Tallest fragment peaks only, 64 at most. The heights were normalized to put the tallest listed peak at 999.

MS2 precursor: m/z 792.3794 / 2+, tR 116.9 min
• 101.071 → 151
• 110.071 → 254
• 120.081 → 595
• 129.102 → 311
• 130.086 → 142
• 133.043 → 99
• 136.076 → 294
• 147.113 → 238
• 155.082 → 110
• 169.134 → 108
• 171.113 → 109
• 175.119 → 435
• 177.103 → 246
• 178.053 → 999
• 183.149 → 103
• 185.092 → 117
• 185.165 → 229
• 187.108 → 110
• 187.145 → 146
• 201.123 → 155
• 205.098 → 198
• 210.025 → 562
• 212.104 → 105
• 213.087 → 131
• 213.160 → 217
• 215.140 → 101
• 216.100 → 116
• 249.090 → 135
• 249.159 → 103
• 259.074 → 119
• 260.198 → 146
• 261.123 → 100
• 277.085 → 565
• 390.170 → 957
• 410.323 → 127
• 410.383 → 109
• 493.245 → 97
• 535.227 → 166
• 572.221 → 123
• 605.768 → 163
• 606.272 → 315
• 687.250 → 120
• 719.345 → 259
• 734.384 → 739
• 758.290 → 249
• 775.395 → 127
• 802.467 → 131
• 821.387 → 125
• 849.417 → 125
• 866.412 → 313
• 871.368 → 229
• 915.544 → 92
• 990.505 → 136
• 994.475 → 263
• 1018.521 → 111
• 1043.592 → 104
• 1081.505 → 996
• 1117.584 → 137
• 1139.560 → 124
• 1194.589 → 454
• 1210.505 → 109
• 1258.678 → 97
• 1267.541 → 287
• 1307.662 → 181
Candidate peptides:
  M[Oxidation]ELISQFLAAC[Carbamidomethyl]ER 0.99
Molecular formula: C67H110N18O22S2
Error: -2.6 ppm
Bonds covered: 9 of 12
Protein: Transgelin (DPMN_050046, A0A9D4CG07)
Protein positions: 89-101
Precursor neutral mass: 1582.744 Da
Stretches of unproven order: M1-E2, A10-E12
Fragment ions: 101.071 = imm Q, 120.081 = imm F, 133.043 = imm C(cam), 175.119 = y1, 213.087 = b2-CH4SO, 249.090 = a2, 259.074 = b2-H2O, 277.085 = b2, 390.170 = b3, 535.227 = y4, 606.272 = y5, 719.345 = y6, 866.412 = y7, 994.475 = y8, 1081.505 = y9, 1194.589 = y10, 1307.662 = y11

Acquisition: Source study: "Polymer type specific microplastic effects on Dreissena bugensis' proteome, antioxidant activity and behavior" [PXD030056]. The biological material was derived from Dreissena rostriformis bugensis. The sample: material: digestive gland. The proteins underwent trypsin digestion. MS instrument: Q Exactive HF-X.